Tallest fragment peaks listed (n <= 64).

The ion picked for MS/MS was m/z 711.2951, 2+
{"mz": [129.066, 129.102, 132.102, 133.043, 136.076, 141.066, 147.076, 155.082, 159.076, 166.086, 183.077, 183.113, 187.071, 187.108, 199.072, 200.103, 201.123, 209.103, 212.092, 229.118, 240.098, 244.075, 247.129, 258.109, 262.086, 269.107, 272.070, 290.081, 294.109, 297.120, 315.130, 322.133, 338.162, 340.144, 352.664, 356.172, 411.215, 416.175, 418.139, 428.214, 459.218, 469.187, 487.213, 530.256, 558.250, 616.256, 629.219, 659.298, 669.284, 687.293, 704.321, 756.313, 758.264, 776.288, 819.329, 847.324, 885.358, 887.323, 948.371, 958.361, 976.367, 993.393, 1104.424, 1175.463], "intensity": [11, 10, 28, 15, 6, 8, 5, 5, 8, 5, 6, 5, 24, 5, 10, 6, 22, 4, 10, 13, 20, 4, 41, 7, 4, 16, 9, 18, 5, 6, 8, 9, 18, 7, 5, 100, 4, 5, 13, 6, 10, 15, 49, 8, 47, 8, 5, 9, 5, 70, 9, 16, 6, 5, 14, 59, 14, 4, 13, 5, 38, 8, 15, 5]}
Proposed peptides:
* AFHMAEC[+57.0215]EQADL (almost certain, 99%)
Mods: carbamidomethylation on C7 | Molecular formula: C59H88N16O21S2 | Mass error: +0.4 ppm | Bond coverage: 9 of 11 | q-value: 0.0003 | Protein: Putative aminopeptidase W07G4.4 (lap-2, Q27245) | Protein's organism: Caenorhabditis elegans
Peaks accounted for:
y1	132.10
immonium C(cam)	133.04
int AD-CO	159.08
int AD	187.07
int QA	200.10
y2-H2O	229.12
int EQ-H2O	240.10
y2	247.13
int EQ	258.11
int EC[+57.0215]-CO	262.09
int HM	269.11
int EC[+57.0215]-H2O	272.07
int EC[+57.0215]	290.08
int QAD	315.13
b3-H2O	338.16
int HMA	340.14
b3	356.17
int FHM	416.18
int C[+57.0215]EQ	418.14
y4-H2O	428.21
a4	459.22
int HMAE	469.19
b4	487.21
a5	530.26
b5	558.25
a6	659.30
b6-H2O	669.28
b6	687.29
a7	819.33
b7	847.32
a8	948.37
b8-H2O	958.36
b8	976.37
b9	1104.42
b10	1175.46

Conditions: Biological source: Caenorhabditis elegans. Sample details: strain: syp-4::ha(ie29); gfp::cosa-1(meIs8); genotype: HA-tagged SYP-4, GFP-tagged COSA-1; material: meiotic nuclei from germline; time: young adult (48 hours after L1); medium: peptone-enriched nematode growth medium with E. coli OP50; treatment: bait: anti-HA antibody (SYP-4::HA); extract: anti-HA immunoprecipitation, in-gel digestion. Protein cleavage by chymotrypsin.